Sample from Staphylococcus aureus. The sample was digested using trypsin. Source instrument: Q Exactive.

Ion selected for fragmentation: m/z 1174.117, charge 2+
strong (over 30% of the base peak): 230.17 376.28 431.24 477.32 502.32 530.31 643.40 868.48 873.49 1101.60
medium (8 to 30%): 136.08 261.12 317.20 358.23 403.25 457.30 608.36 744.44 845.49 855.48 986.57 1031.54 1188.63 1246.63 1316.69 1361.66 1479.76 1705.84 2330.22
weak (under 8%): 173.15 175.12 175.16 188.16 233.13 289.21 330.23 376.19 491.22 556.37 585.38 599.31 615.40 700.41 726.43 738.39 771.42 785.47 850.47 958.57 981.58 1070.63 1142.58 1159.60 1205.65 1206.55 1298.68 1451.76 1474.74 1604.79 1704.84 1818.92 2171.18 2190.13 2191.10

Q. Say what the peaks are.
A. 136.08: imm(Y), 230.17: tag ion, 233.13: int(YP-CO), 261.12: int(YP), 289.21: a1, 317.20: b1, 376.28: y1, 403.25: a2, 431.24: b2, 477.32: y2, 502.32: a3, 530.31: b3, 608.36: y3, 615.40: a4, 643.40: b4, 726.43: b5-H2O, 744.44: b5, 771.42: y4, 845.49: a6, 850.47: y5-H2O, 855.48: b6-H2O, 868.48: y5, 873.49: b6, 958.57: a7, 986.57: b7, 1031.54: y6, 1101.60: b8, 1142.58: y7-NH3, 1159.60: y7, 1188.63: b9, 1246.63: y8, 1298.68: b10-H2O, 1316.69: b10, 1361.66: y9, 1451.76: a11, 1474.74: y10, 1479.76: b11, 1704.84: y12

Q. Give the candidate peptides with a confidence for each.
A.
1. (+229.16)-SNVLTEIDSQYPYMTK(+229.16), 99%

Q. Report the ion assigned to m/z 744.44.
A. m/z 744.44 represents b5, namely the first 5 residues (SNVLT), charge 1+.

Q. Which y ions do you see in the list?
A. y1, y2, y3, y4, y5, y6, y7, y8, y9, y10 and y12.

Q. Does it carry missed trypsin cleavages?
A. No, none.